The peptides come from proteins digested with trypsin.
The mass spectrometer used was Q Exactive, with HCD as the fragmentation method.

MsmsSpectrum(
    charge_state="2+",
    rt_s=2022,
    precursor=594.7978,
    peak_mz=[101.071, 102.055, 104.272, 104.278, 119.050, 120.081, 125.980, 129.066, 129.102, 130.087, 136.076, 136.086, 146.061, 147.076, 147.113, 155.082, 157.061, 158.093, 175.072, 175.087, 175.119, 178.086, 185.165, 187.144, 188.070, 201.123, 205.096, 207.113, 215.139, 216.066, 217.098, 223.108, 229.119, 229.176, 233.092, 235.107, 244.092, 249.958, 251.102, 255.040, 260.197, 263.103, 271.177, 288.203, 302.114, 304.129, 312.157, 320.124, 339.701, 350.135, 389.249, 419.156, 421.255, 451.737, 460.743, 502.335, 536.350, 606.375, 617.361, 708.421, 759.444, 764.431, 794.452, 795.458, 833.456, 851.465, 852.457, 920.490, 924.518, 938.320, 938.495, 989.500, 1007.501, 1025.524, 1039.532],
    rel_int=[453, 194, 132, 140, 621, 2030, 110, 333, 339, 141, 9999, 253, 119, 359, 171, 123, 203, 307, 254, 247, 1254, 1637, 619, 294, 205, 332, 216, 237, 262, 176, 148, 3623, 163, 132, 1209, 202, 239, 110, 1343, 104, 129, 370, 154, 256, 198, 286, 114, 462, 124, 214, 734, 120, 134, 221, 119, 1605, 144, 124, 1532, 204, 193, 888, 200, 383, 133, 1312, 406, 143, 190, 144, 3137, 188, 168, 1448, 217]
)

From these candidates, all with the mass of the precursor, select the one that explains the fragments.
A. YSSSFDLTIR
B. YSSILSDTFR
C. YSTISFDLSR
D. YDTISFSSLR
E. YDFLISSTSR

(A)

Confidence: 0.99
Peak identities: 120.081: immonium F; 136.076: immonium Y; 147.076: SS-CO internal; 157.061: SS-H2O internal; 158.093: y1-NH3; 175.072: SS internal; 175.119: y1; 187.144: LT-CO internal; 201.123: DL-CO internal; 207.113: SF-CO internal; 215.139: LT internal; 217.098: SF-H2O internal; 223.108: a2; 229.119: DL internal; 233.092: b2-H2O; 235.107: SF internal; 251.102: b2; 263.103: FD internal; 271.177: y2-NH3; 288.203: y2; 320.124: b3-H2O; 350.135: SFD internal; 389.249: y3; 460.743: y8-H2O 2+; 502.335: y4; 617.361: y5; 764.431: y6; 833.456: y7-H2O; 851.465: y7; 920.490: y8-H2O; 938.495: y8; 1025.524: y9